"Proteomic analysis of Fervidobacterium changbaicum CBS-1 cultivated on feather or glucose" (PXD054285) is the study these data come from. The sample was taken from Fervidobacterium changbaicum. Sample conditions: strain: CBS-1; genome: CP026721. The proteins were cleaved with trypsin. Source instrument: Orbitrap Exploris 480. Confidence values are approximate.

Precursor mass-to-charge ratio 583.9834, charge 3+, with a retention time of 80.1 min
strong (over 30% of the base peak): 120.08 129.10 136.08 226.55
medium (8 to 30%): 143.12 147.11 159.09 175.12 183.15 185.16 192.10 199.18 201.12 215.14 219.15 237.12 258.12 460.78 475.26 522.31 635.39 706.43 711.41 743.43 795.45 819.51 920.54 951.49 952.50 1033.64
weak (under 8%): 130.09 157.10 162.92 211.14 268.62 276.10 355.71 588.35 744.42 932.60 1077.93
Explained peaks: imm(Y) at 136.08, y_1 at 175.12, a_2 at 237.12, y_4 at 522.31, y_5 at 635.39, y_6 at 706.43, y_13 2+ at 743.43, y_7 at 819.51, y_8 at 932.60, y_9 at 1033.64
Shortlist:
#1 YTPM[+15.9949]AHTLLALAYLR (0.99)
Mods: oxidation on M4 | Precursor error: +0.0 ppm | Bond coverage: 8 of 14 | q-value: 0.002 | Residues the ladder does not order: Y1-T2, P3-H6, A12-L14